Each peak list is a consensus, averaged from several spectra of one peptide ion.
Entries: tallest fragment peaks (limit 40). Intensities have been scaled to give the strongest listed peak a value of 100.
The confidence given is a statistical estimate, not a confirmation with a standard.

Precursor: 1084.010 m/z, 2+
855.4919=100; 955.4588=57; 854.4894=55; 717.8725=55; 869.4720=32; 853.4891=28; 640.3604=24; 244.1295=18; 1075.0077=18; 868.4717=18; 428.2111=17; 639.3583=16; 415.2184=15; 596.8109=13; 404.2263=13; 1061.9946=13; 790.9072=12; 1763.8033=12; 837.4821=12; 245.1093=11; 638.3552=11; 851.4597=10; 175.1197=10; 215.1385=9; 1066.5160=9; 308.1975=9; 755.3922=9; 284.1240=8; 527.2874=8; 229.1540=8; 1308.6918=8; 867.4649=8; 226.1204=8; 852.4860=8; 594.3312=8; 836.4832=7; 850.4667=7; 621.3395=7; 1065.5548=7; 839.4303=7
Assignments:
  175.1197 y(1) +R
  404.2263 y(4) +GTA
  596.8109 y(11)++
  717.8725 y(13)++ +IE
  955.4588 y(18)++
  1763.8033 b(17)
  1075.0077 p-H2O++
Proposed sequence: AADMTGADIEAMTRSIEGTAR (0.90)
Modified residues: none | Molecular formula: C86H147N27O34S2 | Monoisotopic mass: 2166.0045 Da | Bond coverage: 5 of 20 | Protein match: Large ribosomal subunit protein uL11 (rplK, P0A7J7) | Residues the ladder does not order: A1-D3, M4-D8, I9-E10, A11-E17, G18-A20

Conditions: The material is from Escherichia coli. Ion dissociation was performed by HCD.